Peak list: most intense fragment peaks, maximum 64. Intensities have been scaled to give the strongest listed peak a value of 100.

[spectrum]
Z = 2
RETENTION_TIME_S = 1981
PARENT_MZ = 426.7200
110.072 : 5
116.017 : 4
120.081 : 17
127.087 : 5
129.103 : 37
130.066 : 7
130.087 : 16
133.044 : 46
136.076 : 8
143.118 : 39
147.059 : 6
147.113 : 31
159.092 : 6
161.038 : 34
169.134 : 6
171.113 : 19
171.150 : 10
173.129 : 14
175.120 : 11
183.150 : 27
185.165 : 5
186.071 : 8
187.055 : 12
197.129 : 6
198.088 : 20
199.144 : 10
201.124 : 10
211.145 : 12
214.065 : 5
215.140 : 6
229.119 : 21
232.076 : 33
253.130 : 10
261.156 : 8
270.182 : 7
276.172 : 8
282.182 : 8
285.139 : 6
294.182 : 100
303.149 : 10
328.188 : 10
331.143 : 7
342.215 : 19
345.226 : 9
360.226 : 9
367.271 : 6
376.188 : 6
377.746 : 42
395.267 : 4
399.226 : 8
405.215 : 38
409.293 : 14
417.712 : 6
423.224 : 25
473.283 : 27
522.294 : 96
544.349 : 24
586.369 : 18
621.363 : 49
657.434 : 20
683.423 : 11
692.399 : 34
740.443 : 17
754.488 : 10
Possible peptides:
  C(+57.02)AVVEFK: 0.99
Mods: carbamidomethylation on C1
Monoisotopic mass: 851.4211 Da
Error: +5.1 ppm
Cleavages seen: 6 of 6
From protein: Heterogeneous nuclear ribonucleoprotein M (HNRNPM, P52272)
Identified fragments:
147.113  y1+
294.182  y2+
423.224  y3+
522.294  y4+
621.363  y5+
692.399  y6+
232.076  b2+
331.143  b3+
129.103  y1-H2O+
130.087  y1-NH3+
276.172  y2-H2O+
405.215  y3-H2O+
214.065  b2-H2O+
133.044  a1+
303.149  a3+
417.712  p-H2O++
143.118  internal AV-CO
171.113  internal AV
171.150  internal VV-CO
199.144  internal VV
201.124  internal VE-CO
229.119  internal VE
270.182  internal AVV
328.188  internal VVE
376.188  internal VEF
399.226  internal AVVE
120.081  Imm-F

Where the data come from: Organism: Homo sapiens. Acquired with HCD fragmentation.